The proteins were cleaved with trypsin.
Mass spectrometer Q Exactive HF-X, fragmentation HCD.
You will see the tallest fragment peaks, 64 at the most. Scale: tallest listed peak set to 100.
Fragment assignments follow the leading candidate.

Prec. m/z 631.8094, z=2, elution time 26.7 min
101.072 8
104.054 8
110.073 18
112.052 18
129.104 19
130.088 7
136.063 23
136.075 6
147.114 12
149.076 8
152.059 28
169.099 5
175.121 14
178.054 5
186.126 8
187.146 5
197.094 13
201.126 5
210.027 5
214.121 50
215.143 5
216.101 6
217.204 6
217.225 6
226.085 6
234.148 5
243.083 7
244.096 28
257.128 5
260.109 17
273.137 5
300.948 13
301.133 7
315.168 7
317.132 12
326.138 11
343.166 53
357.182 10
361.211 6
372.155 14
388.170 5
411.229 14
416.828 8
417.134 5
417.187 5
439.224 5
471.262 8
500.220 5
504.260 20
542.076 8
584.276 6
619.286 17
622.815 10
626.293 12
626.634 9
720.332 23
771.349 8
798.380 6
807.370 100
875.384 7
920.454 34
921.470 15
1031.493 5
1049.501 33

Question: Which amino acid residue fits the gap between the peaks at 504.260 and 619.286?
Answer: Difference 115.026, in line with aspartate (D) (residue mass 115.027).

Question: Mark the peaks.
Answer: y1 175.12 | y4 504.26 | y5 619.29 | y6 720.33 | y7 807.37 | y8 920.45 | y9 1049.50 | b2 214.12 | b3 343.17 | y9-H2O 1031.49 | b2-NH3 197.09 | b3-NH3 326.14 | b4-NH3 439.22 | a2 186.13 | a3 315.17 | int(LS) 201.13 | int(SQ) 216.10 | int(NE-H2O) 226.09 | int(NE) 244.10 | int(NEL) 357.18 | Q immonium 101.07

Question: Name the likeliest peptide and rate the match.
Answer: VNELSTDSQNR [firm]